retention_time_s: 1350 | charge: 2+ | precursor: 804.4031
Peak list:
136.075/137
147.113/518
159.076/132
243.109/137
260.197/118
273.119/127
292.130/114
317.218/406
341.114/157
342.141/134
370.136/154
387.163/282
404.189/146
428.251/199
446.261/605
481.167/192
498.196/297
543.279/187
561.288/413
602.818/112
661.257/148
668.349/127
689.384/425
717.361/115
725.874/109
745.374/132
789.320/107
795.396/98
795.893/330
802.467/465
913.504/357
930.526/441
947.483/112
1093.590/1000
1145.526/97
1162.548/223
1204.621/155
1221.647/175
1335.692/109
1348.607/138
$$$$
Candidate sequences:
* TGNNQYQLKDEGIK: 0.99
Mods: none
Elemental formula: C68H110N20O25
Theoretical neutral mass: 1606.7951 Da
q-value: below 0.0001
Protein: Uncharacterized protein (Fjoh_0601, A5FMD1)
Location: 1493-1506
Organism: Flavobacterium johnsoniae
Precursor neutral mass: 1606.792 Da
Stretches of unproven order: T1-G2
Assigned peaks:
- 1093.590: y9
- 446.261: y4
- 147.113: y1
- 802.467: y7
- 930.526: y8
- 689.384: y6
- 561.288: y5
- 317.218: y3
- 913.504: y8-NH3
- 795.893: precursor-NH3^2
- 498.196: b5-NH3
- 387.163: b4
- 1162.548: b10
- 428.251: y4-H2O
- 543.279: y5-H2O
- 1221.647: y10
- 1204.621: y10-NH3
- 370.136: b4-NH3
- 661.257: b6-NH3
- 1348.607: b12
- 136.075: Imm-Y
- 243.109: int. NQ
- 745.374: y13-NH3^2
- 159.076: b2
- 273.119: b3
- 668.349: y11^2
- 260.197: y2
- 292.130: int. QY
- 602.818: y10-NH3^2
- 1335.692: y11
- 789.320: b7-NH3
- 795.396: precursor-H2O^2
- 1145.526: b10-NH3

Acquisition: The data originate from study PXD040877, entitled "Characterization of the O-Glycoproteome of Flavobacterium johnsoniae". The sample under study is from Flavobacterium johnsoniae UW101. Experimental condition: strain: UW101; extract: SDS-PAGE gel bands, trypsin digest. Digestion of the proteins employed trypsin. Acquired on Orbitrap Fusion Lumos.